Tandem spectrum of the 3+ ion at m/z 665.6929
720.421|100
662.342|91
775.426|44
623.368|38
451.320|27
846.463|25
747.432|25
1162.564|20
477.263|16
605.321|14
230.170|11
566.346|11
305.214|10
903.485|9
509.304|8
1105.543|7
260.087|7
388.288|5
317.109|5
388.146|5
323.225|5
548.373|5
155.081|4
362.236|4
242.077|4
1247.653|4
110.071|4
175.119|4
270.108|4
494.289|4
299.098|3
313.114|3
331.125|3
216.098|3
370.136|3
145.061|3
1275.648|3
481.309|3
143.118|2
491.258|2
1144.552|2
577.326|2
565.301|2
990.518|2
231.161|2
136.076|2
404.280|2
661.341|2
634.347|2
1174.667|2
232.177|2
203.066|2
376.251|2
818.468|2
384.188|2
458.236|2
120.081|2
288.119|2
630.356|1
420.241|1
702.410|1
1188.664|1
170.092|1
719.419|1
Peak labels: internal GS at 145.061 | internal PG at 155.081 | internal SD at 203.066 | internal AGS at 216.098 | internal GSD-H2O at 242.077 | internal GSD at 260.087 | internal PGD at 270.108 | intact tag at 305.214 | internal GSDG at 317.109 | internal AGSD at 331.125 | b1 at 362.236 | y1 at 451.320 | b2 at 477.263 | y2 at 566.346 | a3 at 577.326 | b3 at 605.321 | y3 at 623.368 | a4 at 634.347 | b4 at 662.342 | y4-H2O at 702.410 | y4 at 720.421 | a5 at 747.432 | b5 at 775.426 | a6 at 818.468 | b6 at 846.463 | b7 at 903.485 | b8 at 990.518 | b9 at 1105.543 | b10-H2O at 1144.552 | b10 at 1162.564 | a11 at 1247.653 | b11 at 1275.648
Candidates: {"(tmtpro)-GDQGIAGSDGLPGDK(tmtpro)": 0.99}
Modifications: a TMTpro tag on the N-terminus and a TMTpro tag on K15
Monoisotopic mass: 1994.0566 Da
Matched intensity: 84%
Measured neutral mass: 1994.057 Da

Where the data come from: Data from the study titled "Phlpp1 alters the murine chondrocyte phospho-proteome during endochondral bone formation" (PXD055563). Species sampled: Mus musculus. The sample: material: chondrocytes; extract: total protein (unenriched); fraction: 06. The proteins underwent trypsin digestion. Instrument of acquisition: Orbitrap Fusion Lumos.